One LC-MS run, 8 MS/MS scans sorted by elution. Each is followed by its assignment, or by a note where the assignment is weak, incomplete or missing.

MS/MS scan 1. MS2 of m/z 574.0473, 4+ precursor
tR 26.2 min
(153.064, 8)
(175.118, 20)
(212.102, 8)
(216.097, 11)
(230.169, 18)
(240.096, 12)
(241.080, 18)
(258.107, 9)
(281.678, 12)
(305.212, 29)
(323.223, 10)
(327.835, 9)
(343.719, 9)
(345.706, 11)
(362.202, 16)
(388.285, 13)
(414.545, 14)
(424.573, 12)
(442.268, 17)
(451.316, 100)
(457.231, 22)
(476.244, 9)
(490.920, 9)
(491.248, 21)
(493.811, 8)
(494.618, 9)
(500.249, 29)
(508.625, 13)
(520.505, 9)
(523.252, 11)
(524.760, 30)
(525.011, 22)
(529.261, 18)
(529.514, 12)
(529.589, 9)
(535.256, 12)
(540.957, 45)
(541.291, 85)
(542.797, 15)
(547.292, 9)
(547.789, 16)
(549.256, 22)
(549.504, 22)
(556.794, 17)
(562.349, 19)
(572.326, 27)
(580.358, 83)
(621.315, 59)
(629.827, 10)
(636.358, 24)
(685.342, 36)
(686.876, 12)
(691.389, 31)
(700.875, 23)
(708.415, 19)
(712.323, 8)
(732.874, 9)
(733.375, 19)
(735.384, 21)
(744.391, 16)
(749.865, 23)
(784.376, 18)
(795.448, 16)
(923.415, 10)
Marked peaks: 451.316 y1, 580.358 y2, 621.315 b7(2+), 685.342 b8(2+), 691.389 y3-NH3, 305.212 tag ion, 500.249 b5(2+), 572.326 b7-H3PO4(2+), 636.358 b8-H3PO4(2+), 749.865 b9(2+), 700.875 b9-H3PO4(2+), 457.231 b8(3+), 491.248 b5-H2O(2+), 708.415 y3, 562.349 y2-H2O, 784.376 b10-H2O(2+), 529.261 b10(3+), 556.794 b6(2+), 795.448 y4, 744.391 b10-H3PO4(2+), 547.789 b6-H2O(2+), 414.545 b7(3+), 240.096 internal EQ-H2O, 281.678 y2-H2O(2+), 345.706 y3-H2O(2+), 216.097 internal QS, 258.107 internal EQ, 343.719 b3-H3PO4(2+)
Candidate: [TMTpro]-RRS[Phospho]QSIEQESQEK[TMTpro]
Probability: 0.80
Lower-ranked matches: [TMTpro]-RRSQS[Phospho]IEQESQEK[TMTpro] (0.15)
These differ only in where the modification sits.

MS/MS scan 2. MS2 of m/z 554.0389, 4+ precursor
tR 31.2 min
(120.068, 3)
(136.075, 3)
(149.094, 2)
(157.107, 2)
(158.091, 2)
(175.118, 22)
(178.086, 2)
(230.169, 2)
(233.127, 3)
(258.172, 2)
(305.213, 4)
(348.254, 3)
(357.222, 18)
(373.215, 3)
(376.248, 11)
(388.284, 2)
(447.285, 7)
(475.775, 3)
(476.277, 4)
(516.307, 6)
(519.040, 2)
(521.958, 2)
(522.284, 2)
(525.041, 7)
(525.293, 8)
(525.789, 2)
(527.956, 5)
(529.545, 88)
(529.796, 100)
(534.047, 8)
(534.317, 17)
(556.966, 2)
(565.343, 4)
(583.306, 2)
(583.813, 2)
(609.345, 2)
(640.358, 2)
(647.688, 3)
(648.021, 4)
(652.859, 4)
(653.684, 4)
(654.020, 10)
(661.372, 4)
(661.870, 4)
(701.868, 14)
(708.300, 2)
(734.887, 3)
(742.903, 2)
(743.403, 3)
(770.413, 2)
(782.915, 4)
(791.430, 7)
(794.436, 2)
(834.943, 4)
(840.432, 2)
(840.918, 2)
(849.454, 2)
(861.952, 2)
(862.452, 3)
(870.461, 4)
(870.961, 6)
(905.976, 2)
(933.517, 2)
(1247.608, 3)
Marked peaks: 529.796 prec-H3PO4(4+) isotope, 529.545 prec-H3PO4(4+), 175.118 y1, 357.222 y6(2+), 534.317 b3, 701.868 b11-H3PO4(2+), 376.248 b1, 447.285 b2, 791.430 y14-H3PO4(2+), 516.307 b3-H2O, 870.961 y16-H3PO4(2+) isotope, 870.461 y16-H3PO4(2+), 661.870 y12-H3PO4(2+) isotope, 834.943 y15-H3PO4(2+), 305.213 tag ion, 661.372 y12-H3PO4(2+), 476.277 y9-H3PO4(2+) isotope, 475.775 y9-H3PO4(2+), 743.403 y13-H3PO4(2+) isotope, 136.075 imm. Y, 348.254 a1, 258.172 y4(2+), 794.436 b5, 742.903 y13-H3PO4(2+), 158.091 y1-NH3, 157.107 y1-H2O
Candidate: [TMTpro]-AASPYSQRPAS[Phospho]PTAIRR
Probability: 0.98

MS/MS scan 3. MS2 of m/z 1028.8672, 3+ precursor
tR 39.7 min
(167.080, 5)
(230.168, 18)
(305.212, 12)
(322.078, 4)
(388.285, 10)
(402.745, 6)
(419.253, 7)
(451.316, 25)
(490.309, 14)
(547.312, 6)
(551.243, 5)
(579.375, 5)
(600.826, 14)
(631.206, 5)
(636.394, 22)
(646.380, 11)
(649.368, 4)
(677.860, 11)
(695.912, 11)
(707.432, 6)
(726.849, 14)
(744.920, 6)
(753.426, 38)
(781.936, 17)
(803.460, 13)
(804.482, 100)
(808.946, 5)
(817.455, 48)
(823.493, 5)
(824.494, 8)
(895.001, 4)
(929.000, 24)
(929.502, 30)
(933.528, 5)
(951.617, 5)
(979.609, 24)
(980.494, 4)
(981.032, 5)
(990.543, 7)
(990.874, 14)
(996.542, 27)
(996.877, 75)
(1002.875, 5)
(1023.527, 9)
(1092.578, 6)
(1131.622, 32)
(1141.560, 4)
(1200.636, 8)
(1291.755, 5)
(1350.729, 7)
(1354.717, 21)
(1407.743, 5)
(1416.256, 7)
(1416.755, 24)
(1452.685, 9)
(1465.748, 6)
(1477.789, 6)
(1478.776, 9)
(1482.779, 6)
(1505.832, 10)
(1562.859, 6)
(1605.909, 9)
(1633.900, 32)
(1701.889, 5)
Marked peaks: 804.482 y5, 1131.622 y8, 451.316 y1, 979.609 b3, 636.394 y3, 1354.717 y11-H3PO4, 600.826 y9-H3PO4(2+), 726.849 y11(2+), 490.309 b3(2+), 305.212 tag ion, 677.860 y11-H3PO4(2+), 646.380 b6(2+), 695.912 b7(2+), 1452.685 y11, 1200.636 y9-H3PO4, 419.253 b1, 1482.779 y13-H3PO4, 547.312 b2, 707.432 y4, 402.745 y5(2+), 933.528 y6, 1291.755 b6, 579.375 y2, 951.617 a3, 322.078 internal PGS[Phospho]
Candidate: [TMTpro]-NQK[TMTpro]PSQVNGAPGS[Phospho]PTEPAGQK[TMTpro]
Probability: 0.99

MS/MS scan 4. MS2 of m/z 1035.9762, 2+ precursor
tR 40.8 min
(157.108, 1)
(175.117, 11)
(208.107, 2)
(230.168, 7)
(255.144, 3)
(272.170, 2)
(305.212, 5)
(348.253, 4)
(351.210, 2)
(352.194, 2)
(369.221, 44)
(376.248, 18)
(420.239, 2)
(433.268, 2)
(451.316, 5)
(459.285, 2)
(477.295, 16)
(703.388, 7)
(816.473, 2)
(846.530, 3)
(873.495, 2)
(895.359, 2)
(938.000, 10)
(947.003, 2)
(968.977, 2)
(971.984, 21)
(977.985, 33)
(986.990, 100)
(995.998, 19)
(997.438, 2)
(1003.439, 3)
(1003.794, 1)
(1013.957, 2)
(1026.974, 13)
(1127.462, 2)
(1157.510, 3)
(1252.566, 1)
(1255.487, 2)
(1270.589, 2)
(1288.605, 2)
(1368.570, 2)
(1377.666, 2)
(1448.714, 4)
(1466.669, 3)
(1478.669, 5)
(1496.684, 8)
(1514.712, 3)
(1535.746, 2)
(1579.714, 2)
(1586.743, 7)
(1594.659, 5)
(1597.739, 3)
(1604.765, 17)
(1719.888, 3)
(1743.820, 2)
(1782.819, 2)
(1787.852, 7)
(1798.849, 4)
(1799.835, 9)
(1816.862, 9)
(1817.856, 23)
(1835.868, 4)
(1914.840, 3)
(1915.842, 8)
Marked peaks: 986.990 prec-H3PO4(2+), 369.221 y3, 376.248 b1, 1604.765 b14-H3PO4, 477.295 b2, 1026.974 prec-H2O(2+), 175.117 y1, 1496.684 y15-H3PO4, 703.388 b4, 1594.659 y15, 305.212 tag ion, 1798.849 b16-H3PO4, 348.253 a1, 1448.714 b12, 255.144 y2-NH3, 1597.739 y16-H3PO4, 1157.510 y12-H3PO4, 272.170 y2, 873.495 b6, 459.285 b2-H2O, 1535.746 b13, 351.210 y3-H2O, 1255.487 y12, 1377.666 b11, 895.359 y8, 352.194 y3-NH3, 816.473 b5, 1368.570 y13, 1270.589 y13-H3PO4, 157.108 y1-H2O
Candidate: [TMTpro]-ATPELGSSENSASS[Phospho]PPR
Probability: 0.98

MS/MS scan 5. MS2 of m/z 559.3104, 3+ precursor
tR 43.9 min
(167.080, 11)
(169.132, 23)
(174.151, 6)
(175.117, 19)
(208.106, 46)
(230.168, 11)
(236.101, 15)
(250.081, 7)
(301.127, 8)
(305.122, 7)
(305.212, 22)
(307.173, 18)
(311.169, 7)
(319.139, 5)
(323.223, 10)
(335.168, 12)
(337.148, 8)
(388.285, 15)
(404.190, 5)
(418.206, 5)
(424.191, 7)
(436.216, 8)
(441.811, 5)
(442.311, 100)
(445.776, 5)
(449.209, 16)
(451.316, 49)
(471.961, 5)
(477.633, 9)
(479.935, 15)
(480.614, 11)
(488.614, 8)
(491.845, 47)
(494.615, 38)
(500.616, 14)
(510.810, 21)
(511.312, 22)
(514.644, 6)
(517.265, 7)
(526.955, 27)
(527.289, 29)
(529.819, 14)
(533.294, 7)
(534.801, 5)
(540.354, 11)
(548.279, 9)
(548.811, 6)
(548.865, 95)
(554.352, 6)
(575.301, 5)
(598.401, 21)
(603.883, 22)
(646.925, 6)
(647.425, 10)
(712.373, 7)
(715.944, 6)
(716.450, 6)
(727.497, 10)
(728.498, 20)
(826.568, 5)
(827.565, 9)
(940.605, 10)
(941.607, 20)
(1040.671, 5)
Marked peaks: 442.311 y2(2+), 548.865 y4(2+), 451.316 y1, 491.845 y3(2+), 305.212 tag ion, 598.401 y5(2+), 540.354 y4-NH3(2+), 647.425 y6(2+) isotope, 311.169 internal PVN, 646.925 y6(2+)
Candidate: [Acetyl]-SSS[Phospho]PVNVK[TMTpro]K[TMTpro]
Probability: 0.65
Lower-ranked matches: [Acetyl]-SS[Phospho]SPVNVK[TMTpro]K[TMTpro] (0.15); [Acetyl]-S[Phospho]SSPVNVK[TMTpro]K[TMTpro] (0.15)
These differ only in where the modification sits.

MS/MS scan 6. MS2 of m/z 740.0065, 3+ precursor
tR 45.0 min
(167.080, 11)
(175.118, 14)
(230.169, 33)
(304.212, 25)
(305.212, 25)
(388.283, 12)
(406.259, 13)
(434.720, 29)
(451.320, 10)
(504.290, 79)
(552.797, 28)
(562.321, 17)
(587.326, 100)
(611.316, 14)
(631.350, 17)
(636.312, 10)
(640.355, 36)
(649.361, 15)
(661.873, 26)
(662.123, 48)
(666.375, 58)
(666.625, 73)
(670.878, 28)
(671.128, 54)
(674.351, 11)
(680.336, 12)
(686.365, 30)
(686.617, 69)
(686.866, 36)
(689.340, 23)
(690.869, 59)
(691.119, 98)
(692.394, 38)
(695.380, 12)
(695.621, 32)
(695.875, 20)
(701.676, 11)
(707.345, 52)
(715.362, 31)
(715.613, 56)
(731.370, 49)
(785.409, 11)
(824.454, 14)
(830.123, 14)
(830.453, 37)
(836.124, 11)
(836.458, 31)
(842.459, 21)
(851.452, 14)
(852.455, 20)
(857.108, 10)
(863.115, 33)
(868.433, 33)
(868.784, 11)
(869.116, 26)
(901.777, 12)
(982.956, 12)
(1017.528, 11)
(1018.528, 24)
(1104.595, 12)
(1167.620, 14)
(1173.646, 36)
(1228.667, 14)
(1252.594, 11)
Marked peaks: 707.345 prec-H3PO4(3+), 731.370 y8, 868.433 y9, 434.720 y9(2+), 305.212 tag ion, 175.118 y1, 1252.594 b9-H3PO4, 674.351 y7
Candidate: [TMTpro]-NS[Phospho]QSFDSSLHGAGNGISR
Probability: 0.45
Lower-ranked matches: [TMTpro]-NSQS[Phospho]FDSSLHGAGNGISR (0.10)
These differ only in where the modification sits.

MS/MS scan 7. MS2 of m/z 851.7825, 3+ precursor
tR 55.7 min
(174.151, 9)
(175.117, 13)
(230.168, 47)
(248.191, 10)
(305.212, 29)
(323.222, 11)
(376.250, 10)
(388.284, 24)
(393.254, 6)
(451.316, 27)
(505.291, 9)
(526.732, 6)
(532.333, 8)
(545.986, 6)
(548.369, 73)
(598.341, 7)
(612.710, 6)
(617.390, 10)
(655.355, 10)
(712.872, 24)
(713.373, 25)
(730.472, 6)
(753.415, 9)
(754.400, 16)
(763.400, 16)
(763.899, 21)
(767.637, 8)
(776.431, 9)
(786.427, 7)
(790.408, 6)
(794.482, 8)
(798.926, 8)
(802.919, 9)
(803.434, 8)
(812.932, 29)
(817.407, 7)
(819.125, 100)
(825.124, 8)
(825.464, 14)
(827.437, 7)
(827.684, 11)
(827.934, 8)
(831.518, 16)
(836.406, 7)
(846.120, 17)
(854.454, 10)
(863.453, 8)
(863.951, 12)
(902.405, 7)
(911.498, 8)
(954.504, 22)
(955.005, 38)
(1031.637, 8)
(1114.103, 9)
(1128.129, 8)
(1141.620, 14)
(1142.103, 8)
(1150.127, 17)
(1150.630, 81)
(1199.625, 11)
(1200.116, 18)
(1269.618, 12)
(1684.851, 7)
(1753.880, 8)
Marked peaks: 819.125 prec-H3PO4(3+), 548.369 y2, 955.005 b12-H3PO4(2+) isotope, 305.212 tag ion, 812.932 b9(2+), 451.316 y1, 713.373 b7(2+) isotope, 712.872 b7(2+), 954.504 b12-H3PO4(2+), 763.899 b8(2+) isotope, 846.120 prec-NH3(3+), 754.400 b8-H2O(2+), 763.400 b8(2+), 831.518 y5-H3PO4, 863.951 b10(2+) isotope, 854.454 b10-H2O(2+), 617.390 y3-H3PO4, 655.355 b6(2+), 376.250 b1, 505.291 b2, 863.453 b10(2+), 1031.637 y7-H3PO4, 911.498 y5-H2O, 598.341 b5(2+), 730.472 y4-H3PO4
Candidate: [TMTpro]-AEEK[TMTpro]ENDTVTIS[Phospho]PK[TMTpro]
Probability: 0.99

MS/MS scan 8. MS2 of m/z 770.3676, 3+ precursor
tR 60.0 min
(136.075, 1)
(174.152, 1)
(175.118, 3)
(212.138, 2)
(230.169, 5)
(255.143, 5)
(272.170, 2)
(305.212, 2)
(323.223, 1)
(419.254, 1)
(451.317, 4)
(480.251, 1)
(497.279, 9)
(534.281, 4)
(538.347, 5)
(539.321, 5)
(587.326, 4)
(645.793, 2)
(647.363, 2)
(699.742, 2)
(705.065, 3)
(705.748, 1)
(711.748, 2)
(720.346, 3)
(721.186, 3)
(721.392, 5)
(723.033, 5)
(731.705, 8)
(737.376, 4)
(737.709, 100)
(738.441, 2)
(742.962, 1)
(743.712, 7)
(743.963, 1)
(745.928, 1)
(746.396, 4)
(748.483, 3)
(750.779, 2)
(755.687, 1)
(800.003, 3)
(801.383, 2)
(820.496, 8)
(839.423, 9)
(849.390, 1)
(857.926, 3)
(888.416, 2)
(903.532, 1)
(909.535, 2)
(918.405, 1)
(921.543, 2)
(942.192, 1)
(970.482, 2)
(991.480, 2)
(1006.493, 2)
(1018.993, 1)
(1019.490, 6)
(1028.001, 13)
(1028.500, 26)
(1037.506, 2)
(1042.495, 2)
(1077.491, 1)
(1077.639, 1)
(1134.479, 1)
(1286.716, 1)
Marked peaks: 737.709 prec-H3PO4(3+), 839.423 y16-H3PO4(2+), 497.279 y5, 820.496 y8, 539.321 y10(2+), 255.143 y2-NH3, 534.281 b2, 746.396 y14-H3PO4(2+), 175.118 y1, 857.926 b13-H3PO4(2+), 720.346 b4, 921.543 y9, 970.482 b16-H3PO4(2+), 305.212 tag ion, 272.170 y2, 647.363 y12(2+), 801.383 b12-H3PO4(2+), 888.416 y16(2+), 645.793 b9-H3PO4(2+), 1018.993 b17-H3PO4(2+), 480.251 y5-NH3, 849.390 b5, 419.254 b1, 1134.479 b8-H3PO4, 1077.639 y10, 903.532 y9-H2O, 918.405 b6-H3PO4
Candidate: [TMTpro]-NDGEES[Phospho]TDRTPLLPGAPR
Probability: 0.98

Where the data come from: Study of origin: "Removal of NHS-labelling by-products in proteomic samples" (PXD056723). Organisms in this study: Homo sapiens and Bos taurus. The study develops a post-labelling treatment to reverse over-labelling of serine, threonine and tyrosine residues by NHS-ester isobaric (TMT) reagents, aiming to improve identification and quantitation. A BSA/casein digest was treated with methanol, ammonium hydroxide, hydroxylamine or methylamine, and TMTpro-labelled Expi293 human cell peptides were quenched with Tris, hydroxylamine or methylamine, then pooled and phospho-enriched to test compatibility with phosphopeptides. Recorded for this sample: strain: Expi293; material: cell line tryptic peptides; treatment: pooled quench conditions; extract: phosphopeptide enriched (Zr IMAC); pooled channels: Tris, hydroxylamine, methylamine quench. The digestion used trypsin. The measurements used Orbitrap Ascend as the mass spectrometer and HCD for fragmentation.